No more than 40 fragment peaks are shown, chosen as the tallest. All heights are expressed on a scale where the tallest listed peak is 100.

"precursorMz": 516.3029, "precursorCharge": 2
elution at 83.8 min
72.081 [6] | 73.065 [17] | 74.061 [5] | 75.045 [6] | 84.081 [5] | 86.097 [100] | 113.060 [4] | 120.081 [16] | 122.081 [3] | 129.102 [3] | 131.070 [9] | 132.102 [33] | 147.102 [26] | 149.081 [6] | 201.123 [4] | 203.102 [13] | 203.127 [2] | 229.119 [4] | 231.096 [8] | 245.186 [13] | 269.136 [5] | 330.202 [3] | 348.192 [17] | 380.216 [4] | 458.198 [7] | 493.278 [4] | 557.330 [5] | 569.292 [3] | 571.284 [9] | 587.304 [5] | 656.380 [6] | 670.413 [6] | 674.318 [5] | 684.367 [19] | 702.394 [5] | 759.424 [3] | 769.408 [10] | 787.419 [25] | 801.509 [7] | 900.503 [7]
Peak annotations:
y1 +L: 132.102
y2 +L: 245.186
y7: 801.509
b2 +TE: 231.096
b5 +DKI: 587.304
b7 +SL: 787.419
b8 +L: 900.503
b5-H2O: 569.292
b7-H2O: 769.408
a1: 74.061
a2: 203.102
a7: 759.424
IS internal: 201.123
Imm-K-NH3: 84.081
Imm-L/I: 86.097
Rank 1: TEDKISLLL (0.80); alternatively SLSPTTSLIL (0.20)
The fragments do not clearly separate these candidates.
Measured neutral mass: 1030.591 Da

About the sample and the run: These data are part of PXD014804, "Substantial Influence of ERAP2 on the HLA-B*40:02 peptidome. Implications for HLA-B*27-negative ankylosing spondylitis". The sample was prepared from Homo sapiens. Sample conditions: strain: HMy2.C1R transfected with HLA-B*40:02; material: B lymphoblastoid cells; extract: HLA class I-bound peptides (W6/32 immunoaffinity, acid elution). No enzymatic digestion preceded the measurement of these peptides. The instrument was Q Exactive, and the fragmentation method was HCD.